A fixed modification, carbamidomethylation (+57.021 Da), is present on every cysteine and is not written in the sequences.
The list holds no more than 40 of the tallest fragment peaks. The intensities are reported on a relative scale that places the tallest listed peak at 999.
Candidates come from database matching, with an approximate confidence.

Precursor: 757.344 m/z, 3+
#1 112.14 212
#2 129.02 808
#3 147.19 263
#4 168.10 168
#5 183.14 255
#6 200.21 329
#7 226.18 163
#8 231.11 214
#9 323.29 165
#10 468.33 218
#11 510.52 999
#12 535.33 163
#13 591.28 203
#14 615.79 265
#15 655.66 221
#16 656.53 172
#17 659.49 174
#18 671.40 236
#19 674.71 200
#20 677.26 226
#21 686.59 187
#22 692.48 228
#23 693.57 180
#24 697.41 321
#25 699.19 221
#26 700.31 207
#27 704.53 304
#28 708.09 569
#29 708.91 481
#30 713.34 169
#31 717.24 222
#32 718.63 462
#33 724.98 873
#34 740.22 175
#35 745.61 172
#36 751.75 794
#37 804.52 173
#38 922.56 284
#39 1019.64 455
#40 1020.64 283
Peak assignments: none
Top candidate: not identified

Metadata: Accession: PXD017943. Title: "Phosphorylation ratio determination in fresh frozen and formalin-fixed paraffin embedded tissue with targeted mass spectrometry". The sample comes from Homo sapiens. Sample conditions: material: fresh frozen brain tissue; clinical group: normal brain. Run on Orbitrap Fusion Lumos. MS2 resolution: low (0.5 m/z tolerance).